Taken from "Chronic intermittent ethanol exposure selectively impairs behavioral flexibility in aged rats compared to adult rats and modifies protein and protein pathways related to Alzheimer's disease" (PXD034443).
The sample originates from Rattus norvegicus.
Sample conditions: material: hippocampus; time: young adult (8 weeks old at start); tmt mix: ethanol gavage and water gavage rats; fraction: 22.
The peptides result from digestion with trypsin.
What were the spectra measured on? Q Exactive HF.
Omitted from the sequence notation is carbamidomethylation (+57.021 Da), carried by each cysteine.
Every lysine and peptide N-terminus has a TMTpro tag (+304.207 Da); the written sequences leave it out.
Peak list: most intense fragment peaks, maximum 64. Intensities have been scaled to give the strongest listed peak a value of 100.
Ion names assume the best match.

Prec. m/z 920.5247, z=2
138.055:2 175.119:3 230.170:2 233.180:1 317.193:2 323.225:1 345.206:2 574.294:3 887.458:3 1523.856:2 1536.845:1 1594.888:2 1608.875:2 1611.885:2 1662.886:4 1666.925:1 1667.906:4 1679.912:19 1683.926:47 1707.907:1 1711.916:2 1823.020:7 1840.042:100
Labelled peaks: y1 at 175.119, y3 at 317.193, y5 at 574.294, y8 at 887.458, b8 at 1523.856, b9 at 1594.888, prec at 1840.042
Candidate peptides:
1) SKELAEQEAAR (highly likely)
PTMs: only the fixed ones
Formula: C66[13C]14H136N18[15N]4O26
Calculated mass: 1839.0347 Da
Mass error: +0.1 ppm
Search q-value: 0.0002
Species: Rattus norvegicus
Precursor neutral mass: 1839.035 Da
Order not shown by the fragments: S1-E3, L4-E6, Q7-E8